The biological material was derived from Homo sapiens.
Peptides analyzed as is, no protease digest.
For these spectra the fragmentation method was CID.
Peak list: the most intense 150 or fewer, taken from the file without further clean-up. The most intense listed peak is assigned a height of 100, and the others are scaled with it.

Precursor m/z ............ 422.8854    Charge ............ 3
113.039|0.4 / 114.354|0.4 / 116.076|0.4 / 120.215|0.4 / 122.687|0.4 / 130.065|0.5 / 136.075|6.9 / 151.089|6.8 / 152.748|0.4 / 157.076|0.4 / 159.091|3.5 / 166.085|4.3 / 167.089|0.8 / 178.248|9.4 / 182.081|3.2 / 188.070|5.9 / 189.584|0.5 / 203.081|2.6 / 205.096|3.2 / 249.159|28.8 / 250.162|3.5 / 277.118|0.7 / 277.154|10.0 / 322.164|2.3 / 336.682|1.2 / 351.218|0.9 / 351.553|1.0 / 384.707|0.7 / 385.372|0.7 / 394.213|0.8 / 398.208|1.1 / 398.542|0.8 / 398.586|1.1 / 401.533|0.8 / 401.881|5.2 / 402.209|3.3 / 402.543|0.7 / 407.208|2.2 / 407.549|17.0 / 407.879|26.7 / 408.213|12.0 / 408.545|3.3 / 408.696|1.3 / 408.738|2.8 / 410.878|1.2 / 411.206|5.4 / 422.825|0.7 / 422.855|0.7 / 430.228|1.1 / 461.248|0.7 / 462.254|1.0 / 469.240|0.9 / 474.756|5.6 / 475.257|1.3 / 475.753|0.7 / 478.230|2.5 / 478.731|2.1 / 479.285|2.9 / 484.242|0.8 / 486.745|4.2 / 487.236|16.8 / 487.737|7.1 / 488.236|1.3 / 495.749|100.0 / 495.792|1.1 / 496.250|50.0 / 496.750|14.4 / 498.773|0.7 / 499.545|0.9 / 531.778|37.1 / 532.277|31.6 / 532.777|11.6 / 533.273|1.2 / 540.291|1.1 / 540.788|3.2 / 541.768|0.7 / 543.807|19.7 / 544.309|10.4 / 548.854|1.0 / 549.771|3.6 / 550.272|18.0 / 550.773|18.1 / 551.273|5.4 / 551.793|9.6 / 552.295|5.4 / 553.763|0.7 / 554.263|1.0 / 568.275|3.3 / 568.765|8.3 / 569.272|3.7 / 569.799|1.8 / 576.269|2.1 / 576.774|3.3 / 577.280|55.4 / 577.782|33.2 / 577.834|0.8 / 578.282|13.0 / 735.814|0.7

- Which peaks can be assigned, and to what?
  y1 +W (205.096); y6++ (430.228); y7++ +M (495.749); y8++ +Y (577.280); b2 +LY (277.154); b7++ (474.756); b8++ +N (531.778); y7-H2O++ (486.745); y7-NH3++ (487.236); y8-H2O++ (568.275); y8-NH3++ (568.765); a2 (249.159); immonium Y (136.075); immonium W (159.091); a2 isotope (250.162); b7++ isotope (475.257); y7-NH3++ isotope (487.737); y7-NH3++ 2nd isotope (488.236); y7++ isotope (496.250); y7++ 2nd isotope (496.750); b8++ isotope (532.277); b8++ 2nd isotope (532.777); b8++ 3rd isotope (533.273); y8-NH3++ isotope (569.272); y8++ isotope (577.782); y8++ 2nd isotope (578.282)

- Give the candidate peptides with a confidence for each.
  #1 LYMRIRDNW | 99%

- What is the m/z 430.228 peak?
  The m/z 430.228 peak is y6++, meaning the last 6 residues (RIRDNW), charge 2+.